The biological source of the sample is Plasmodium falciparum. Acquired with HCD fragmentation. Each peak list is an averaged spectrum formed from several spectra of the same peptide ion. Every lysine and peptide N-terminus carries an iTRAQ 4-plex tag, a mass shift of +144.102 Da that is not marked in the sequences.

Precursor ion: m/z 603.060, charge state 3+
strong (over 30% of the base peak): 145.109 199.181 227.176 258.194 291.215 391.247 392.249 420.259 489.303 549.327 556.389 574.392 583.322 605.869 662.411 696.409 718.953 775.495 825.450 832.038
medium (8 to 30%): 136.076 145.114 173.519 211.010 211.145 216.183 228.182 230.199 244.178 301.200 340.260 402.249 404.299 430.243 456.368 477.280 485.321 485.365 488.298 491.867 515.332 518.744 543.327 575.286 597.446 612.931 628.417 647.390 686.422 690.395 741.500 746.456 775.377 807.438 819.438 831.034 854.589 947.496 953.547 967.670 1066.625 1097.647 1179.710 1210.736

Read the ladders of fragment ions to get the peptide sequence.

At charge 3+, a precursor m/z of 603.060 gives a neutral mass of 1806.158 Da.

Reading the y ions from the C-terminus, with water plus a proton (19.018) as the start:
y1 291.215: +272.197 = K(+144.10)
y2 420.259: +129.044 = E
y3 583.322: +163.063 = Y
y4 696.409: +113.087 = L/I
y5 825.450: +129.041 = E
y6 1097.647: +272.197 = K(+144.10)
y7 1210.736: +113.089 = L/I
What is left from the last y ion to MH+: 596.43 = an unassigned stretch

From the N-terminus, the b series, with one proton (1.007) as its origin:
b1 258.194: +257.187 = L/I with the terminal +144.10
b(n) 597.446: +339.252 = an unassigned stretch

These singly charged ions give only part of the sequence: L{339.252}LKELYEK. Any L could be I.

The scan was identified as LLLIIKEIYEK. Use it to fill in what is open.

339.252: LLI, 339.252 by calculation
Calculated mass 1806.160 Da; observed 1806.158 Da.

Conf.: 99%
Annotation: y1 (291.215) | y2 (420.259) | y3 (583.322) | y4 (696.409) | y5 (825.450) | y6 (1097.647) | y6 2+ (549.327) | y7 (1210.736) | y7 2+ (605.869) | y8 2+ (662.411) | y9 2+ (718.953) | y10 2+ (775.495) | b1 (258.194) | b4 (597.446) | b6 2+ (491.867) | b7 2+ (556.389) | b8 2+ (612.931) | y2-H2O (402.249) | y5-H2O (807.438) | a1 (230.199) | a3 (456.368) | int LL-CO (199.181) | int LL (227.176) | int LLI (340.260) | int IKE (515.332) | int IIKE (628.417) | immonium Y (136.076) | tag ion (145.109) | int LL iso1 (228.182)